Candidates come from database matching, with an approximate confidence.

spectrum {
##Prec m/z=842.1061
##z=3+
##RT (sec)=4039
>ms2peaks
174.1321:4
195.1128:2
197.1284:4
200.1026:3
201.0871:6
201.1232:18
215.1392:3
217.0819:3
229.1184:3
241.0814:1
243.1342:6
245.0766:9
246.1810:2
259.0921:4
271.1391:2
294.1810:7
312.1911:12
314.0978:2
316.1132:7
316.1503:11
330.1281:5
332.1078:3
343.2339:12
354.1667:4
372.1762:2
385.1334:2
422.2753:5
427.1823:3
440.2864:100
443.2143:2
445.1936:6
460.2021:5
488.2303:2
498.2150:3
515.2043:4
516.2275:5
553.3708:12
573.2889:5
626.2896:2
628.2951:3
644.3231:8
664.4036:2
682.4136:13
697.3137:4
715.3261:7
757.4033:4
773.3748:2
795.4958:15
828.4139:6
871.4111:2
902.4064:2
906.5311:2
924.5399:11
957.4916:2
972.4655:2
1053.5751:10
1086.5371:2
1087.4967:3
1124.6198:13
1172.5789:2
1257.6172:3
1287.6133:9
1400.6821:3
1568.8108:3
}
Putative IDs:
1) SLDEAQAIKN[Deamidated]TDIAEELELPPVK (confidence 40%)
Neutral mass: 2523.296 Da
Fragment annotation:
mz,ion
440.2864,y(4)
201.1232,b(2)
795.4958,y(7)
1124.6198,y(10)
682.4136,y(6)
343.2339,y(3)
553.3708,y(5)
316.1503,b(3)
924.5399,y(8)
1053.5751,y(9)
245.0766,internal DE
1287.6133,b(12)
316.1132,internal DEA
294.1810,internal PPV
715.3261,b(7)
201.0871,internal EA
445.1936,b(4)
828.4139,b(8)
243.1342,internal EL
422.2753,y(4)-H2O
330.1281,internal AEE
516.2275,b(5)
460.2021,internal KN[Deamidated]TD
697.3137,b(7)-H2O
259.0921,internal EE
354.1667,internal EEL-H2O
197.1284,internal PV
332.1078,internal N[Deamidated]TD
215.1392,internal EL-CO
1400.6821,b(13)
1568.8108,y(14)
200.1026,internal AQ
217.0819,internal N[Deamidated]T
229.1184,internal LD
498.2150,b(5)-H2O
427.1823,b(4)-H2O
372.1762,internal EEL
664.4036,y(6)-H2O
271.1391,internal AQA
246.1810,y(2)
443.2143,internal IAEE
906.5311,y(8)-H2O
195.1128,internal PP
1172.5789,b(11)
314.0978,internal N[Deamidated]TD-H2O
241.0814,internal EE-H2O

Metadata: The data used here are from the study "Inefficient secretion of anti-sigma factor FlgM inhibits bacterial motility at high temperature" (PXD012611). Sample species: Escherichia coli. Sample details: run type: fraction series; material: cells; pool: peptides of all growth temperatures (37°C and 42°C); extract: high pH reversed-phase peptide fraction. Protease used: trypsin. The data come from Q Exactive.